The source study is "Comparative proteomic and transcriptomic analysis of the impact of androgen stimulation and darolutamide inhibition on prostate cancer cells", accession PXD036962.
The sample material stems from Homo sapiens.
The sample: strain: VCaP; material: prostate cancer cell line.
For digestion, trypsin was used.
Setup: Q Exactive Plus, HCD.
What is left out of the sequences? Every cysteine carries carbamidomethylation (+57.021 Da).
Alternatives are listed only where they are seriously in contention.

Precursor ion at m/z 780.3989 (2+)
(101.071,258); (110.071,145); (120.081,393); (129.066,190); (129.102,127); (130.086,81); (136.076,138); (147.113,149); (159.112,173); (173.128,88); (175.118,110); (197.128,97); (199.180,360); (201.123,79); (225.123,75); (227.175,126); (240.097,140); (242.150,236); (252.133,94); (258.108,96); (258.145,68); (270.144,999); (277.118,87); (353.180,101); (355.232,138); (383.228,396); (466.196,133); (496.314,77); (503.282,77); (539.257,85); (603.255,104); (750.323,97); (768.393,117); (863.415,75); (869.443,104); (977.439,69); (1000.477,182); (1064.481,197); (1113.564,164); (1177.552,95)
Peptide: [Formyl]-LQLLSNLFHGM[Oxidation]DK [0.85]
Molecular formula: C69H110N18O21S; Precursor error: +1.2 ppm; Explained intensity: 72%; Bond coverage: 7 of 12; Protein match: Eukaryotic translation initiation factor 3 subunit M (EIF3M, Q7L2H7); Location: 103-115; Protein's organism: Homo sapiens; Measured neutral mass: 1558.783 Da; Order not fixed by the main ion series: L1-Q2, S5-L7, G10-D12
Assignments: 101.071 -> Q immonium, 110.071 -> H immonium, 120.081 -> F immonium, 129.102 -> y1-H2O, 130.086 -> y1-NH3, 147.113 -> y1, 173.128 -> int(LS-CO), 199.180 -> int(LL-CO), 201.123 -> int(LS), 227.175 -> int(LL), 242.150 -> a2, 252.133 -> b2-H2O, 270.144 -> b2, 355.232 -> a3, 383.228 -> b3, 466.196 -> y4, 496.314 -> b4, 539.257 -> y5-CH4SO, 603.255 -> y5, 750.323 -> y6, 1000.477 -> y9-CH4SO, 1064.481 -> y9, 1113.564 -> y10-CH4SO